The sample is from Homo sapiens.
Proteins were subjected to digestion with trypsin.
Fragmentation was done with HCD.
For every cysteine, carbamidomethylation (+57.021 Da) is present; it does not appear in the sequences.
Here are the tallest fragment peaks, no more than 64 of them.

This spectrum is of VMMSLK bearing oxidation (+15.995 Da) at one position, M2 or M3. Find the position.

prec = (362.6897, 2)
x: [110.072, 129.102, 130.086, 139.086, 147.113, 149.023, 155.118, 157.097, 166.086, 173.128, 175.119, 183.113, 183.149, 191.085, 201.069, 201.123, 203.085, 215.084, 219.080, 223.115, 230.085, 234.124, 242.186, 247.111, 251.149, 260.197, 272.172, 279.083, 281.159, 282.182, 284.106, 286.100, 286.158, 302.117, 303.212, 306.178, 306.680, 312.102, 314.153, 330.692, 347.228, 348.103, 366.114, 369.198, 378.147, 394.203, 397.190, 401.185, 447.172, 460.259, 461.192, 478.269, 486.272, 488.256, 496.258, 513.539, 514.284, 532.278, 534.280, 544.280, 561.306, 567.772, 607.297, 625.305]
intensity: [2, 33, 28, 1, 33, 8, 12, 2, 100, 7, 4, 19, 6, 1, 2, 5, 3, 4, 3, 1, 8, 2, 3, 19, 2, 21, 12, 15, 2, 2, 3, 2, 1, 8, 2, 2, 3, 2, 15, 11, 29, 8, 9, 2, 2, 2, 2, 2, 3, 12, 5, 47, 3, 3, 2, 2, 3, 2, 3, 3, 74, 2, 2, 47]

The modified residue is M2: VM[Oxidation]MSLK. The assignment to M2 agrees with b2 at 247.111 and y4 at 478.269, while the assignment to M3 does not.

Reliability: high, 99%
Marked peaks:
m/z 147.113: y1
m/z 260.197: y2
m/z 347.228: y3
m/z 478.269: y4
m/z 625.305: y5
m/z 247.111: b2
m/z 378.147: b3
m/z 129.102: y1-H2O
m/z 130.086: y1-NH3
m/z 242.186: y2-H2O
m/z 460.259: y4-H2O
m/z 561.306: y5-CH4SO
m/z 607.297: y5-H2O
m/z 183.113: b2-CH4SO
m/z 314.153: b3-CH4SO
m/z 401.185: b4-CH4SO
m/z 447.172: b4-H2O
m/z 330.692: prec-CH4SO^2+
m/z 348.103: int M[Oxidation]MS-H2O
m/z 366.114: int M[Oxidation]MS